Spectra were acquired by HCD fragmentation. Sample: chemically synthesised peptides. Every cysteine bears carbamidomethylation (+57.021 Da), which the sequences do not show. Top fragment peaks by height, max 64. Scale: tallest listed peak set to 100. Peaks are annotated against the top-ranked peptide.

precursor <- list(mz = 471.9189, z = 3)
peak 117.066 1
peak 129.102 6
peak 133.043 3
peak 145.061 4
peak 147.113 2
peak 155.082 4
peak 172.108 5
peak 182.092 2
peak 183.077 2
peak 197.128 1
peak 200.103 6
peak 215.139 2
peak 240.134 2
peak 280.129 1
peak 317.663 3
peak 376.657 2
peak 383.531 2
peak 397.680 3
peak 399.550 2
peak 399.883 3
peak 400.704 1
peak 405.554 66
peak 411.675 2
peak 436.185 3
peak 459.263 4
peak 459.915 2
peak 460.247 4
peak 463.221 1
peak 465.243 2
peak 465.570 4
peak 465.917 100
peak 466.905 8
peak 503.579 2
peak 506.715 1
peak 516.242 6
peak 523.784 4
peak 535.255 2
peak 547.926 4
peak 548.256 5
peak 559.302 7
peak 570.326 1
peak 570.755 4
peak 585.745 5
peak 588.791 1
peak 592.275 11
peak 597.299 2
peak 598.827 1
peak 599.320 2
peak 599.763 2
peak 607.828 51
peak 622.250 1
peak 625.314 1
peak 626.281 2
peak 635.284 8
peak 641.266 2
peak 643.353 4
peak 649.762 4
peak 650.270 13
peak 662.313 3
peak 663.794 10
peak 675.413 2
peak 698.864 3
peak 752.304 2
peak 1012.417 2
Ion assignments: y1 +K 147.113, y6 675.413, y9++ +NGA 459.263, y10++ +E 523.784, y11++ +A 559.302, y12++ +P 607.828, y12+++ 405.554, y13++ +A 643.353, b2 +QA 200.103, y1-H2O 129.102, y12-H2O++ 598.827, y12-NH3++ 599.320, b2-H2O 182.092, b2-NH3 183.077, b3-NH3 280.129, b13-H2O++ 625.314, a2 172.108, p-H2O+++ 465.917, internal IT-H2O 197.128, internal IT 215.139, internal APA 240.134
Possible sequences:
1) QAPAENGAASRITK - high
Modified residues: none; Calculated mass: 1412.7372 Da; Error: -1.6 ppm; Matched intensity: 65%; Bonds covered: 7 of 13; Observed mass: 1412.735 Da; Order not fixed by the main ion series: N6-A8, A9-T13